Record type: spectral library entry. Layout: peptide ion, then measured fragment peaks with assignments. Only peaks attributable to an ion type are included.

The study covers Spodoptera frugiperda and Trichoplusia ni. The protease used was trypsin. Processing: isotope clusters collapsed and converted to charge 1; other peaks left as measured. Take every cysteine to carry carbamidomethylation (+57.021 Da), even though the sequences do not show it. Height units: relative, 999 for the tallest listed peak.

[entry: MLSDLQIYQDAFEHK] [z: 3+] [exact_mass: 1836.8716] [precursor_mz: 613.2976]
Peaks
{136.076, 200} "imm. Y"
{147.113, 27} "y1"
{201.124, 41} "internal-LS"
{203.067, 40} "internal-SD"
{214.156, 35} "internal-LQ-CO"
{217.137, 719} "a2"
{242.150, 143} "internal-LQ"
{245.132, 132} "b2"
{266.161, 58} "y2-H2O"
{267.109, 26} "internal-EH"
{284.172, 196} "y2"
{292.130, 25} "internal-YQ"
{298.140, 38} "internal-LSD-H2O"
{316.151, 218} "internal-LSD"
{357.177, 50} "internal-DLQ"
{395.206, 41} "y3-H2O"
{407.157, 24} "internal-YQD"
{413.214, 62} "y3"
{444.210, 203} "internal-SDLQ"
{447.192, 72} "b4"
{630.802, 70} "y10-H2O 2+"
{631.316, 220} "y5"
{671.304, 23} "b6-NH3"
{688.336, 93} "b6"
{746.347, 318} "y6"
{783.400, 34} "b7-H2O"
{801.420, 49} "b7"
{856.400, 47} "y7-H2O"
{857.381, 209} "y7-NH3"
{874.407, 291} "y7"
{1019.459, 75} "y8-H2O"
{1037.470, 999} "y8"
{1132.536, 69} "y9-H2O"
{1150.554, 529} "y9"
{1278.612, 125} "b11"
{1391.701, 47} "y11"
{1593.753, 122} "y13"
{1706.832, 48} "y14"
Probability: 99%

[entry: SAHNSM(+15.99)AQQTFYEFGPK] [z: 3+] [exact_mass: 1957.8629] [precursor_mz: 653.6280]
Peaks
{120.081, 164} "imm. F"
{129.102, 81} "y1-H2O"
{136.076, 190} "imm. Y"
{200.103, 81} "internal-AQ"
{212.103, 30} "internal-QT-H2O"
{221.128, 91} "internal-TF-CO"
{226.156, 31} "y2-H2O"
{230.114, 76} "internal-QT"
{244.166, 163} "y2"
{249.123, 39} "internal-TF"
{293.112, 33} "internal-YE"
{296.134, 98} "b3"
{301.187, 300} "y3"
{311.141, 106} "internal-FY"
{313.622, 118} "b6-H2O 2+"
{349.138, 35} "b7-H2O 2+"
{358.143, 167} "b7 2+"
{410.178, 96} "b4"
{448.255, 440} "y4"
{486.198, 44} "b9 2+"
{497.211, 214} "b5"
{550.263, 37} "y9-NH3 2+"
{559.289, 30} "y5-H2O"
{577.300, 299} "y5"
{580.245, 34} "b6-CH4SO"
{626.232, 133} "b6-H2O"
{644.247, 611} "b6"
{651.285, 246} "b7-CH4SO"
{687.290, 46} "a7"
{715.285, 406} "b7"
{740.361, 819} "y6"
{779.344, 69} "b8-CH4SO"
{843.341, 373} "b8"
{887.431, 860} "y7"
{988.478, 999} "y8"
{1099.520, 424} "y9-NH3"
{1116.538, 423} "y9"
Probability: 99%